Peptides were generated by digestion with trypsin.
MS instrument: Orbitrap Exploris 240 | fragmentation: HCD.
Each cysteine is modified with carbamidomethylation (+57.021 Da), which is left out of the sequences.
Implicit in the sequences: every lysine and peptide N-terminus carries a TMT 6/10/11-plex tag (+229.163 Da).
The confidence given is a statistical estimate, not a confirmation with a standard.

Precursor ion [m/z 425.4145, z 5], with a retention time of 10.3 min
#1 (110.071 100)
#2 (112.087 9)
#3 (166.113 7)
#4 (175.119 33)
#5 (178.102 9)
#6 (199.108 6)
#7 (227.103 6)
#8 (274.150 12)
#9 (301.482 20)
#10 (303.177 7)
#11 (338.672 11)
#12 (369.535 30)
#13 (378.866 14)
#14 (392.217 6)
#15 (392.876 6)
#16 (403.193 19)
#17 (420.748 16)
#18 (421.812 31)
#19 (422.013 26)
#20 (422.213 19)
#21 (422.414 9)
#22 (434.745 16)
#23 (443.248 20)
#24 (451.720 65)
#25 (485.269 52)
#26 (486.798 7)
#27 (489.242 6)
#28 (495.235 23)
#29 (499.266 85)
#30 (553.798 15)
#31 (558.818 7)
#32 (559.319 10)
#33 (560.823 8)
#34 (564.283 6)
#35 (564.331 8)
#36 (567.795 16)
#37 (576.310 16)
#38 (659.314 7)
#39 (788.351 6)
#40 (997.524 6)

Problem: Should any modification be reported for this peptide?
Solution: No.

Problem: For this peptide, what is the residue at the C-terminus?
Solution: R (arginine).

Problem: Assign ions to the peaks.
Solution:
110.07	imm(H)
112.09	imm(R-NH3)
166.11	y2^2
175.12	y1
199.11	internal-PE-CO
227.10	internal-PE
274.15	y4^2
301.48	y7^3
338.67	y5^2
378.87	b7^3
403.19	y6^2
421.81	prec-H2O^5
422.01	prec-NH3^5
422.21	prec-NH3^5 iso1
422.41	prec-NH3^5 iso2
434.75	b5^2
451.72	y7^2
495.24	y8^2
499.27	b6^2
567.80	b7^2
659.31	y5-NH3
788.35	y6-NH3
997.52	b6

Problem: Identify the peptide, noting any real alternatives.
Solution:
1) QRPQEEHSPEESERR - 99%

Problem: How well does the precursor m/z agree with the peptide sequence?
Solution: Error +0.3 ppm vs. calculated m/z 425.4144.

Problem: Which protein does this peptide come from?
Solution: Large ribosomal subunit protein mL40 (Mrpl40, Q9Z2Q5), residues 100 to 114.

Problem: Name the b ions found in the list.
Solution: b5, b6 and b7.

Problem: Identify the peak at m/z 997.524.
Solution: The peak at m/z 997.524 belongs to b6, i.e. the first 6 residues (QRPQEE), charge 1+.